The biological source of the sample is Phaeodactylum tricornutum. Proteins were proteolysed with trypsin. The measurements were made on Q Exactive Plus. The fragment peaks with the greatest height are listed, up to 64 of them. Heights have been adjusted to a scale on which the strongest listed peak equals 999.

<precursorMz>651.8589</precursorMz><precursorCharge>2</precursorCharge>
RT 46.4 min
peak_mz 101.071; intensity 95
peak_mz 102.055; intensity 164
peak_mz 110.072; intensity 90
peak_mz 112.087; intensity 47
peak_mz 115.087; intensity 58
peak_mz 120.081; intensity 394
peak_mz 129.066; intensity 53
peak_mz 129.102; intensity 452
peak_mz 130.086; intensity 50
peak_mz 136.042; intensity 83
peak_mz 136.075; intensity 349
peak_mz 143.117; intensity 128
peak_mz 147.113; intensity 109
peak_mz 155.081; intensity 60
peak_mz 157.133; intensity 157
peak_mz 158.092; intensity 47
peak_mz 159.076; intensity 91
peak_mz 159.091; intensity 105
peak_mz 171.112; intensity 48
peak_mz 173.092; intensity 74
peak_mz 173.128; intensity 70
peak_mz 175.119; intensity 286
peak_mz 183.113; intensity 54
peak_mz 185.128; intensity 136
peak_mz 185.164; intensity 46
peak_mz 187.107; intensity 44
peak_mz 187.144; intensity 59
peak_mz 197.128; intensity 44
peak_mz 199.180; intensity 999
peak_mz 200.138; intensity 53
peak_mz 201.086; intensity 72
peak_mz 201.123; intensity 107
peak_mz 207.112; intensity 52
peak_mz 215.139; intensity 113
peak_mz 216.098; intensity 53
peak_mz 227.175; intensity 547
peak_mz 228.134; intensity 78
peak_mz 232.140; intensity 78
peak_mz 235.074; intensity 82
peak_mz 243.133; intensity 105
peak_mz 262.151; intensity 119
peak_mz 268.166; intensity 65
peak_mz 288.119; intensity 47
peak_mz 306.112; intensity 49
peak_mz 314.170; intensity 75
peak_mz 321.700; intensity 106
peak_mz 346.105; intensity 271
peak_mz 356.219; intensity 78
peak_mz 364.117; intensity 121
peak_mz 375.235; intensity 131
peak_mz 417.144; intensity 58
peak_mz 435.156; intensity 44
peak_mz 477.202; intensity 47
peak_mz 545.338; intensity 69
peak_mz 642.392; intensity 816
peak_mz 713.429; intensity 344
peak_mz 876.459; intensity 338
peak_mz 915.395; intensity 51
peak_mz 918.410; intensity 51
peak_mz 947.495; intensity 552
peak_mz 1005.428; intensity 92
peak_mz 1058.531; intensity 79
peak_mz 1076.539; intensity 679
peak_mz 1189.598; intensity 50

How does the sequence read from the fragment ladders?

Charge 2+ and m/z 651.8589 put the neutral mass of the precursor at 1301.703 Da.

In the y series, reading runs from the C-terminus and begins at water plus a proton (19.018):
y1 175.119: +156.101 = R
y2 262.151: +87.032 = S
y3 375.235: +113.084 = L/I
y5 545.338: +170.103 = perhaps A + V, or G + L/I (order unknown)
y6 642.392: +97.054 = P
y7 713.429: +71.037 = A
y8 876.459: +163.030 = M(+31.99)
y9 947.495: +71.036 = A
y10 1076.539: +129.044 = E
Delta mass, final y ion to intact peptide (MH+): 226.17 = perhaps L/I + L/I

b ladder (N-terminus first), start = proton (1.007):
b2 227.175: +226.168 = perhaps L/I + L/I
b3 356.219: +129.044 = E

Together the steps give [gap 226.168]EAM[Dioxidation]AP[gap 170.103]LSR, with each open stretch written as its mass. Mass does not tell L from I, so L stands for either.

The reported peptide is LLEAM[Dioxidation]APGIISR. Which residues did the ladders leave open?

Gap 226.168 -> LL (226.168)
Gap 170.103 -> GI (170.106)
Total: 1301.701 Da calculated, 1301.703 Da from the precursor.

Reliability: 90%
Peak labels:
a2 199.180
y6 642.392
y10 1076.539
y9 947.495
b2 227.175
y7 713.429
y8 876.459
y1 175.119
int(EAM[Dioxidation]-18) 346.105
imm(E) 102.055
y3 375.235
int(GI-28) 143.117
int(EAM[Dioxidation]) 364.117
y2 262.151
int(LE-28) 215.139
int(IS) 201.123
y6^2 321.700
int(LE) 243.133
int(AM[Dioxidation]) 235.074
y10-18 1058.531
b3 356.219
int(LEA) 314.170
int(EA-28) 173.092
int(EA) 201.086
int(IS-28) 173.128
y5 545.338
int(PGI) 268.166
int(PG) 155.081
int(IS-18) 183.113
int(AM[Dioxidation]A) 306.112
int(GI) 171.112
int(LEAM[Dioxidation]) 477.202
y1-17 158.092
imm(R-17) 112.087
int(EAM[Dioxidation]A) 435.156